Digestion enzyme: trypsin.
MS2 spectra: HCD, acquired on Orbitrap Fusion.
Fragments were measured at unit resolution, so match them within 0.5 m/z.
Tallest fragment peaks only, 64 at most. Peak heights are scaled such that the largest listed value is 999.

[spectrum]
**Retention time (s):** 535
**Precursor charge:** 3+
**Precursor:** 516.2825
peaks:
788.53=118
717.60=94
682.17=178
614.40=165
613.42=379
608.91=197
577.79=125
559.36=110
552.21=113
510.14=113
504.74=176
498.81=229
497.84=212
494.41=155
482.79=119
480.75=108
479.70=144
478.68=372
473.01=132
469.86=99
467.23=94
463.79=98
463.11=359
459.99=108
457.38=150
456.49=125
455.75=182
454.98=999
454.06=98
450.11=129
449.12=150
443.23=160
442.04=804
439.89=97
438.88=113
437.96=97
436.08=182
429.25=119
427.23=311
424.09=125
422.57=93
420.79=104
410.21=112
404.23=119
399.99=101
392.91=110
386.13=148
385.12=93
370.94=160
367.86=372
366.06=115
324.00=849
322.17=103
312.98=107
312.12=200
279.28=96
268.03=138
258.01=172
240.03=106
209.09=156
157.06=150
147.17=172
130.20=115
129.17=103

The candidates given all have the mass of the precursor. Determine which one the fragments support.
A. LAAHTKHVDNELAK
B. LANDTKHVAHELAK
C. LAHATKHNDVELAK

LAHATKHNDVELAK, labeled C. The matched b and y ions number 11 for A, 7 for B and 14 for C.

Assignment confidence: near certain, 99%
Peak assignments:
y12+++: 454.98
y11++: 613.42
y13+++: 478.68
y8++: 463.11
b11++: 608.91
y12++: 682.17
y1: 147.17
b5: 494.41
y10++: 577.79
y7: 788.53
y5: 559.36
b3: 322.17
y13++: 717.60